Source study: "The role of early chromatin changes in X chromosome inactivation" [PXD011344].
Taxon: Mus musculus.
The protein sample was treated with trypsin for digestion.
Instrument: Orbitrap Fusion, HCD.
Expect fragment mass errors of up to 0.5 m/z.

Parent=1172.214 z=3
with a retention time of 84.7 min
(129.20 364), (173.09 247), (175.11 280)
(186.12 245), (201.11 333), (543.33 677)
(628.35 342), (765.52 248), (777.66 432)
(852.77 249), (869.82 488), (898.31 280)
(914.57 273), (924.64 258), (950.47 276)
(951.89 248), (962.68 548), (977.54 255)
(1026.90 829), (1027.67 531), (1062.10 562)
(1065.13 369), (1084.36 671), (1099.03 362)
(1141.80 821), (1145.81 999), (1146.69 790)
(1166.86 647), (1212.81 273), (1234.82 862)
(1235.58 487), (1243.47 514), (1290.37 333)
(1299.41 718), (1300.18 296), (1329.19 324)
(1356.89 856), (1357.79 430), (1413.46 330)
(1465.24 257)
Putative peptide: LSLGQSCLDEWDDGASVALSEAHSQ(deam)FSHPSLAR
Reliability: fair, 70%
Alternative assignments: LSLGQSCLDEWDDGASVALSEAHSQFSHPSLAR via the M+1 peak (speculative, 10%); something else (speculative, 20%)
The extra dalton could be deamidation or an isotope peak.
Matched peaks under the best match: 173.09 a2; 175.11 y1; 186.12 b4 2+; 201.11 b2; 543.33 y5; 869.82 y16 2+; 914.57 y8; 924.64 b18 2+; 977.54 y27 3+; 1026.90 y20 2+; 1084.36 y21 2+; 1141.80 y22 2+; 1234.82 y23 2+; 1299.41 y24 2+; 1356.89 y25 2+; 1413.46 y26 2+; 1465.24 y27 2+